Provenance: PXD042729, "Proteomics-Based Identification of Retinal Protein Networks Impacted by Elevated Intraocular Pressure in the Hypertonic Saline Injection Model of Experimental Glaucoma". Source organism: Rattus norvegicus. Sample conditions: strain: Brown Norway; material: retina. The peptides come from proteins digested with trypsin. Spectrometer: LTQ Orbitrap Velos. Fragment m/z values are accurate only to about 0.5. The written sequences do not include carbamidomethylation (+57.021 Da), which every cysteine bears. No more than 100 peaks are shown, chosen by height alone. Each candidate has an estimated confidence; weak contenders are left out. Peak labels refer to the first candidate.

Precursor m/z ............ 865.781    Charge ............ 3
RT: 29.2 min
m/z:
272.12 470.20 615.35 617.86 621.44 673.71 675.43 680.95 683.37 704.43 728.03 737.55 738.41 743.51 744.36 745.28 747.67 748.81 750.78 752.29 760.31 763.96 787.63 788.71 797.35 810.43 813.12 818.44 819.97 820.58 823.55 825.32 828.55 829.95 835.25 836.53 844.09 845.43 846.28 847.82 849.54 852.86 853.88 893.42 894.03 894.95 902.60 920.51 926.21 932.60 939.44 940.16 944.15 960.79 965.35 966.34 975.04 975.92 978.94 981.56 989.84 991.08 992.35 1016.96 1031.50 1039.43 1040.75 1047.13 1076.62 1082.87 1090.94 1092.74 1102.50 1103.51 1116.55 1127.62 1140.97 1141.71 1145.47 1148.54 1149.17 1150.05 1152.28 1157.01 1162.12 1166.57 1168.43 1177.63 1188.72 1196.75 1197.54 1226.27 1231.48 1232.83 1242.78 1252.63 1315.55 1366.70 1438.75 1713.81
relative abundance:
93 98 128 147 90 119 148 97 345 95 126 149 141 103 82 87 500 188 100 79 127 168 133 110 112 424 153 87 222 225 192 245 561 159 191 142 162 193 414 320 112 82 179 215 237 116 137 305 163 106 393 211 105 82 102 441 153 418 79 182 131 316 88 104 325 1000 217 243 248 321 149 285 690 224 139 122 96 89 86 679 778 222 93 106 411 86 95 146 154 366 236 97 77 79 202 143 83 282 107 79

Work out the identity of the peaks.
810.43 -> y7, 939.44 -> y8 +E, 470.20 -> y8++, 1102.50 -> y9 +Y, 797.35 -> y13++, 926.21 -> y15++ +KE, 1040.75 -> y17++ +TQ, 1090.94 -> y18++ +T, 1148.54 -> y19++ +D, 745.28 -> b6, 1252.63 -> b10, 683.37 -> b11++ +L, 747.67 -> b12++ +K, 893.42 -> b14++ +YE, 975.04 -> b15++ +Y, 1039.43 -> b16++ +Q, 1196.75 -> b19++ +PFA, 1232.83 -> y20-H2O++, 819.97 -> b13-H2O++, 1152.28 -> b18-H2O++, 272.12 -> a2, 617.86 -> y15+++ or b10-H2O++, 828.55 -> y20+++ or b13++, 1103.51 -> y9 isotope

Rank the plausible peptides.
1. IWDTTQKEHILKYEYQPFAGK (very strong)

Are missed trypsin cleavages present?
Count: 2. Location: after K7 and K12.

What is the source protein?
WD repeat-containing protein 1 (Wdr1, Q5RKI0), residues 84 to 104.

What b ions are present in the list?
b6, b10, b11, b12, b14, b15, b16 and b19.

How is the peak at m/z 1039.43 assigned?
The identity of the m/z 1039.43 peak is b16++: the first 16 residues (IWDTTQKEHILKYEYQ), charge 2+.